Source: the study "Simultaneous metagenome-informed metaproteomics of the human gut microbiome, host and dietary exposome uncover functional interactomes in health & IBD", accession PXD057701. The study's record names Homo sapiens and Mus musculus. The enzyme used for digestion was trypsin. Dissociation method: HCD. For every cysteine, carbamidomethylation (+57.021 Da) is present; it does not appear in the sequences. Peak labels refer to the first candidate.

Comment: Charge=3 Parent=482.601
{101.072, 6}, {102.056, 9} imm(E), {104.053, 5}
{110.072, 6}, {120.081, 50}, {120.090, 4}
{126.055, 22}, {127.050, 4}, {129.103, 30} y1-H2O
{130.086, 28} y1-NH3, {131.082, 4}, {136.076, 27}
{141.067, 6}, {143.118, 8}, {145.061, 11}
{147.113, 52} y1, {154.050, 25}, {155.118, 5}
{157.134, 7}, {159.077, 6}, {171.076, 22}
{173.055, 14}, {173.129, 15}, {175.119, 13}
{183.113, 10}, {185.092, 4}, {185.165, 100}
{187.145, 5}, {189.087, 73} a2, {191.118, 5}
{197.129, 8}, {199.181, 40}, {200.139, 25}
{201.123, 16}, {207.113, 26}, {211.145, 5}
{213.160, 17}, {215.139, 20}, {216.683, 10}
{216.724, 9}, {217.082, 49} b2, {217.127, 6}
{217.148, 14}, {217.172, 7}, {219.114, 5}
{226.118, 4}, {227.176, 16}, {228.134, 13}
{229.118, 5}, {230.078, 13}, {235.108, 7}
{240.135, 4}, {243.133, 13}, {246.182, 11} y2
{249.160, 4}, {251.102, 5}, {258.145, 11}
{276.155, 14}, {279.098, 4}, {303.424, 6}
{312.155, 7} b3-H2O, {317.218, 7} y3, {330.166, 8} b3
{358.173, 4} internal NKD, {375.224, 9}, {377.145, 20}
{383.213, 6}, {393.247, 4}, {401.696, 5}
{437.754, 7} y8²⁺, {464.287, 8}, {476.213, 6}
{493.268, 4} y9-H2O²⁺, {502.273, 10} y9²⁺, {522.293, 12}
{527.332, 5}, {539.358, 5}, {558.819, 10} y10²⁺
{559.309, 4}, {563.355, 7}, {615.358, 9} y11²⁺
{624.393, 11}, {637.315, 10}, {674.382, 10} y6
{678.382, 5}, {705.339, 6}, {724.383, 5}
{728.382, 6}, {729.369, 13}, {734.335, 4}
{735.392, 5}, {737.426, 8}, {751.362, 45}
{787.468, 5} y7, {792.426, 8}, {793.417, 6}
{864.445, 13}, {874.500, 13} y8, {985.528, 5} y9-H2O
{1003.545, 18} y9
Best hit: SELLESLNKDAVK 0.99
Modified residues: none | Matched intensity: 28% | Protein: Pregnancy zone protein (Pzp, Q61838) | Residues: 1176-1188 | Neutral mass: 1444.781 Da | Residues whose order the peaks leave open: S1-E2, N8-D10
Likely interfering peptide: DGGGDVAFVK, charge 2, m/z 482.74; its peaks: 173.055 is b2 | 230.078 is b3 | 393.247 is y3 | 464.287 is y4 | 563.355 is y5 | 678.382 is y6 | 792.426 is y8